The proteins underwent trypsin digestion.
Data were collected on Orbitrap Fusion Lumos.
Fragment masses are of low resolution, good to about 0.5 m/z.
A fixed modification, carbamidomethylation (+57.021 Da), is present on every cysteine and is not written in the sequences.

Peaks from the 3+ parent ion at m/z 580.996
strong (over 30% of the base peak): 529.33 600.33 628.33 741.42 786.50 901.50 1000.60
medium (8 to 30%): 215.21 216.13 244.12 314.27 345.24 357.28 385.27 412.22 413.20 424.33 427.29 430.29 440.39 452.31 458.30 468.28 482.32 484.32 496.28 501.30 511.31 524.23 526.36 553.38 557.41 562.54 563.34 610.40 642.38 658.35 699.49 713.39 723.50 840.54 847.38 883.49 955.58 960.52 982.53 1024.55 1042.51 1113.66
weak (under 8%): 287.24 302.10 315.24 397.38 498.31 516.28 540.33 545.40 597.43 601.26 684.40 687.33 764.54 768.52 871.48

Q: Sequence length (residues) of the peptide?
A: Residue count: 18.

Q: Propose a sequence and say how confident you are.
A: SGAVDVVIVDSVAALTPK
Confidence: 99%
Alternatives: none

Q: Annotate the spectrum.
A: b3 at 216.13, y2 at 244.12, a4 at 287.24, y3 at 345.24, b5 at 430.29, y4 at 458.30, b6-H2O or y5-H2O at 511.31, y5 or b6 at 529.33, y11++ at 557.41, b12-H2O++ at 562.54, y6 at 600.33, y6 isotope at 601.26, b7-H2O at 610.40, b7 at 628.33, b14++ at 642.38, y7 at 699.49, b8-H2O at 723.50, b8 at 741.42, y8-H2O at 768.52, y8 at 786.50, b9 at 840.54, y9-H2O at 883.49, y9 at 901.50, b10 at 955.58, y10 at 1000.60, b11-H2O at 1024.55, b11 at 1042.51, y11 at 1113.66

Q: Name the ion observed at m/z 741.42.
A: m/z 741.42 is assigned as b8, that is, the first 8 residues (SGAVDVVI), charge 1+.

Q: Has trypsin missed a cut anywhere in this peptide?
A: Missed cleavages: none.